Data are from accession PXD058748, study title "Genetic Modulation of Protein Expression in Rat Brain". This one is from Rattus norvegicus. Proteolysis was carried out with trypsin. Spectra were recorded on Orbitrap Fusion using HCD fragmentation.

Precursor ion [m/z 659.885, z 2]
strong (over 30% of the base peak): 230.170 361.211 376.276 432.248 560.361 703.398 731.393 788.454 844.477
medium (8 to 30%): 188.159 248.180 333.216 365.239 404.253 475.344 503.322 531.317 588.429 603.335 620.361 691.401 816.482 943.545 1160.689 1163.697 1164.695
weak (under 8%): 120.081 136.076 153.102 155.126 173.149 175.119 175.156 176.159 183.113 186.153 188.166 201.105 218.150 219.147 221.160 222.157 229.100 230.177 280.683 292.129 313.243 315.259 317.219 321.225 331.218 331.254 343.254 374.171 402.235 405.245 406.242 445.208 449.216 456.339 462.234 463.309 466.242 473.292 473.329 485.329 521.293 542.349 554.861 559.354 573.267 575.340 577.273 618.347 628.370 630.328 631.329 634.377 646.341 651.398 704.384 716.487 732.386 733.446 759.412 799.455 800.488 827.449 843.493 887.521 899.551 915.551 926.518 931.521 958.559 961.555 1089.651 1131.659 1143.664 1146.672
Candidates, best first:
* [+229.1629]-MAVPMPSK[+229.1629] (prob. 0.99)
Modified residues: a TMT 6/10/11-plex tag on the N-terminus and a TMT 6/10/11-plex tag on K8 | Chemical formula: C53[13C]8H105N11[15N]2O14S2 | Calculated monoisotopic mass: 1317.7554 Da | Matched intensity: 43% | Bonds covered: 7 of 7 | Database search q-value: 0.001 | Protein: Disco-interacting protein 2 homolog C (Dip2c, D3ZZB0) | Order taken from the database: none
Peak identities:
230.170: tag ion
333.216: a1
361.211: b1
376.276: y1
404.253: a2
432.248: b2
463.309: y2
503.322: a3
531.317: b3
542.349: y3-H2O
560.361: y3
628.370: b4
691.401: y4
759.412: b5
788.454: y5
887.521: y6
958.559: y7